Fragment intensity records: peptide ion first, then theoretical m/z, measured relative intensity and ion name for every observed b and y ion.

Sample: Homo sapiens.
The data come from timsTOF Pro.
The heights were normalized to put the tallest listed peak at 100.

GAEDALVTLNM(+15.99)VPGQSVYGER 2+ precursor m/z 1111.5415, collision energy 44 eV
```
304.162[63.6] y2
361.183[38.0] y3
373.135[41.3] b4
444.173[52.1] b5
524.246[70.3] y4
557.257[79.3] b6
623.315[50.4] y5
656.325[100.0] b7
710.347[59.5] y6
757.373[82.7] b8
838.405[64.5] y7
870.457[66.9] b9
895.427[61.1] y8
984.500[41.3] b10
992.480[95.0] y9
1091.548[79.3] y10
1131.535[40.5] b11
1230.604[52.1] b12
1238.583[38.8] y11
1352.626[19.0] y12
1465.710[18.2] y13
1512.736[29.8] b15
1566.758[70.3] y14
1599.768[9.9] b16
1665.827[18.2] y15
```

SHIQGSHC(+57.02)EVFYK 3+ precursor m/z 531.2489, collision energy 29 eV
```
225.098[100.0] b2
310.176[60.5] y2
338.182[79.3] b3
374.180[27.1] b7++
423.197[40.8] y6++
454.196[66.5] b8++
457.245[46.3] y3
466.241[29.8] b4
491.726[36.7] y7++
518.717[96.3] b9++
523.262[33.0] b5
535.242[29.8] y8++
556.313[31.2] y4
563.753[43.6] y9++
568.251[53.7] b10++
610.294[49.5] b6
627.782[39.0] y10++
641.785[39.0] b11++
684.324[43.6] y11++
685.356[50.0] y5
747.353[22.9] b7
845.386[26.1] y6
907.384[5.5] b8
982.445[11.0] y7
1036.427[28.0] b9
1069.477[5.5] y8
1126.499[10.6] y9
1135.495[5.0] b10
```

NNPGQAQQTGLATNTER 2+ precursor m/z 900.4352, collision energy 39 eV
```
304.162[71.6] y2
326.146[60.0] b3
383.167[94.7] b4
405.209[80.0] y3
511.226[52.6] b5
519.252[42.1] y4
582.263[68.4] b6
620.300[100.0] y5
691.337[87.4] y6
710.322[56.8] b7
804.421[28.4] y7
838.380[43.2] b8
861.442[33.7] y8
939.428[25.3] b9
962.490[63.1] y9
996.449[84.2] b10
1090.549[61.0] y10
1109.533[64.2] b11
1180.571[21.1] b12
1218.607[32.6] y11
1281.618[49.5] b13
1289.644[40.0] y12
1474.724[86.3] y14
```

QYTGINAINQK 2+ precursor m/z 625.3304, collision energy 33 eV
```
292.129[47.1] b2
389.214[67.9] y3
393.177[39.3] b3
450.198[19.3] b4
502.298[65.7] y4
573.336[93.6] y5
687.378[100.0] y6
800.462[77.1] y7
857.484[36.4] y8
958.532[27.9] y9
975.489[7.9] b9
1121.595[45.7] y10
```

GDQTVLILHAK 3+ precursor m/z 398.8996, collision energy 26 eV
```
218.150[71.6] y2
355.209[65.9] y3
468.293[88.6] y4
501.230[69.3] b5
581.377[48.9] y5
694.461[39.8] y6
793.529[100.0] y7
894.577[61.4] y8
```

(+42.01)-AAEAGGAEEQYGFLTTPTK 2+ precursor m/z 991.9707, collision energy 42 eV
```
314.135[54.6] b3
345.213[100.0] y3
385.172[27.5] b4
442.193[28.8] b5
446.261[43.2] y4
499.215[36.0] b6
547.309[41.5] y5
570.252[31.8] b7
660.393[41.9] y6
699.294[32.6] b8
807.461[22.5] y7
828.337[24.2] b9
864.483[18.2] y8
956.396[15.3] b10
1027.546[10.6] y9
1119.459[6.8] b11
1155.604[37.7] y10
1176.480[10.2] b12
1284.647[25.4] y11
1413.690[4.7] y12
1484.727[4.2] y13
1541.748[19.5] y14
1598.770[26.3] y15
```

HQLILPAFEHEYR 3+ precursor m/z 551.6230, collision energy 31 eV
```
266.125[61.7] b2
302.646[19.8] y4++
338.182[32.8] y2
351.719[24.7] b6++
379.209[77.1] b3
440.701[19.5] y6++
467.225[17.4] y3
476.220[28.1] y7++
492.293[77.9] b4
524.746[44.8] y8++
525.293[31.8] b9++
581.288[12.2] y9++
604.284[54.9] y4
605.377[100.0] b5
658.343[9.9] b11++
694.372[12.0] y11++
702.430[15.4] b6
733.326[47.9] y5
773.467[12.5] b7
880.395[25.8] y6
951.432[11.7] y7
1048.485[23.4] y8
1161.569[13.5] y9
1274.653[11.7] y10
```

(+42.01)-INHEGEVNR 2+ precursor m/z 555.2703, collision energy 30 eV
```
270.145[30.7] b2
289.162[26.8] y2
407.204[38.6] b3
517.273[52.3] y4
536.246[28.8] b4
574.294[41.2] y5
703.337[100.0] y6
722.310[26.8] b6
840.396[37.3] y7
954.439[15.0] y8
```

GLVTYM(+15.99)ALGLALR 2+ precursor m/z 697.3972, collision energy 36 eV
```
270.181[34.9] b3
288.203[56.2] y2
359.240[48.6] y3
371.229[39.2] b4
472.324[53.3] y4
529.346[50.0] y5
534.292[53.8] b5
642.430[68.8] y6
681.328[10.9] b6
713.467[100.0] y7
752.365[24.5] b7
860.502[51.9] y8
865.449[11.3] b8
1023.566[33.0] y9
1035.554[5.2] b10
1106.591[13.7] b11
1124.613[27.8] y10
1223.682[13.2] y11
```

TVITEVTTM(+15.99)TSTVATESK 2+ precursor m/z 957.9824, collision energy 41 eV
```
234.145[32.4] y2
314.207[100.0] b3
363.187[55.6] y3
415.255[37.1] b4
464.235[83.4] y4
535.272[78.8] y5
544.298[47.7] b5
634.341[36.4] y6
643.366[74.2] b6
735.388[16.6] y7
744.414[42.4] b7
822.420[31.1] y8
923.468[17.9] y9
992.497[27.8] b9
1070.503[14.6] y10
1093.545[9.3] b10
1171.551[33.1] y11
1272.599[18.5] y12
1281.624[27.1] b12
1371.667[15.2] y13
1500.710[25.8] y14
1601.757[31.8] y15
```

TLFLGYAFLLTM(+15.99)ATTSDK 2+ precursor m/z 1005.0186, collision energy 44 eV
```
215.139[72.5] b2
349.172[55.8] y3
362.207[43.5] b3
450.219[29.7] y4
475.292[100.0] b4
532.313[38.4] b5
551.267[28.3] y5
622.304[31.9] y6
695.376[18.1] b6
766.413[38.4] b7
769.340[20.3] y7
870.387[49.3] y8
913.482[19.6] b8
983.471[15.9] y9
1096.555[44.2] y10
1243.624[34.8] y11
1314.661[26.1] y12
1477.724[10.9] y13
1534.746[8.0] y14
```

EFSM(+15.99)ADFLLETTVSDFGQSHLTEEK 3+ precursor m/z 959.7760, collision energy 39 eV
```
276.155[50.0] y2
277.118[70.0] b2
405.198[48.0] y3
506.246[74.0] y4
511.186[100.0] b4
582.223[58.0] b5
619.330[30.0] y5
689.318[58.0] y12++
697.250[28.0] b6
789.376[45.0] y14++
839.900[59.0] y15++
843.421[59.0] y7
904.421[56.0] y16++
960.963[28.0] y17++
1017.505[70.0] y18++
1028.501[52.0] y9
1091.039[86.0] y19++
1148.553[69.0] y20++
1184.071[57.0] y21++
1186.541[24.0] b21++
1301.105[39.0] y23++
1301.586[53.0] b23++
1377.628[27.0] y12
1476.697[22.0] y13
1678.792[28.0] y15
```

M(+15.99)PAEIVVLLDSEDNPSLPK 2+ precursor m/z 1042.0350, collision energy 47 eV
```
244.166[36.3] y2
316.133[35.0] b3
357.250[45.6] y3
445.175[52.5] b4
541.334[23.8] y5
558.259[100.0] b5
655.377[16.2] y6
657.328[46.2] b6
756.396[80.0] b7
770.404[21.9] y7
869.480[33.7] b8
899.447[27.5] y8
982.564[28.8] b9
986.479[50.0] y9
1097.591[31.2] b10
1101.506[48.8] y10
1214.590[8.8] y11
1327.674[15.0] y12
1426.742[32.5] y13
1525.811[33.7] y14
1542.736[6.2] b14
```